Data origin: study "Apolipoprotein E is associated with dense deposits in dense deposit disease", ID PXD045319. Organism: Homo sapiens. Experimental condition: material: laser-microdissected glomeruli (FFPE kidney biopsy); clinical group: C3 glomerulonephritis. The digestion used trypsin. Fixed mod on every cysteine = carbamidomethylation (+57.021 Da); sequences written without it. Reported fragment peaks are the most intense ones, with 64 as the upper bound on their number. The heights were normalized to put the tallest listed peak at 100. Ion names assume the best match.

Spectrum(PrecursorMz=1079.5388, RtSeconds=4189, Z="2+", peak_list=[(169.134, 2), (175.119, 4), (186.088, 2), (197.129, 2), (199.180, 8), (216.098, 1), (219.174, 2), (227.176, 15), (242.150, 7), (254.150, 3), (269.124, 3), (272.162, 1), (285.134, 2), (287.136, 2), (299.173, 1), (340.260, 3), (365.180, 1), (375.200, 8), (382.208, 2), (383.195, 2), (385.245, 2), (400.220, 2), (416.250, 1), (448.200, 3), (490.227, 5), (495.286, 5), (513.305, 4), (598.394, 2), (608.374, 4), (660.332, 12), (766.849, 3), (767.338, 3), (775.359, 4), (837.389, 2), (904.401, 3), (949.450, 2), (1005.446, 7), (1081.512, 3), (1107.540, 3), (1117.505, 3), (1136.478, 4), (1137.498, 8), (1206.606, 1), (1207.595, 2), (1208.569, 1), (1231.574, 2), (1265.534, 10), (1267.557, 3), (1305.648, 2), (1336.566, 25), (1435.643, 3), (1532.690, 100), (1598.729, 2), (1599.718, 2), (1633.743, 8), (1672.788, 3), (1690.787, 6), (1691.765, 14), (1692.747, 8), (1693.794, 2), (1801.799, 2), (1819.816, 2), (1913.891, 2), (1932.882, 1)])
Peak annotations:
* 175.119 = y1 +R
* 375.200 = y3 +AE
* 490.227 = y4 +D
* 660.332 = y6 +AV
* 775.359 = y7 +D
* 904.401 = y8 +E
* 1005.446 = y9 +T
* 1265.534 = y11 +Q(deam)M
* 1336.566 = y12 +A
* 1435.643 = y13 +V
* 1532.690 = y14 +P
* 766.849 = y14^2
* 1633.743 = y15 +T
* 227.176 = b2 +IL
* 340.260 = b3 +L
* 287.136 = y2-17
* 1801.799 = y17-17
* 1913.891 = y18-18
* 608.374 = b6-18
* 199.180 = a2
* 169.134 = PV-28 internal
* 186.088 = QG internal
* 197.129 = PV internal
* 242.150 = LQ internal
* 299.173 = LQG internal
* 400.220 = LQGT internal
Candidate: ILLQGTPVAQ(deam)MTEDAVDAER (99%)
PTMs: deamidation on Q10; Chemical formula: C91H152N24O34S; Monoisotopic mass: 2157.0623 Da; Mass error: +0.3 ppm; Share of listed intensity explained: 69%; Bond coverage: 14 of 19; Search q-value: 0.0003; Source protein: Complement C3 (C3, P01024); Protein positions: 980-999; Organism: Homo sapiens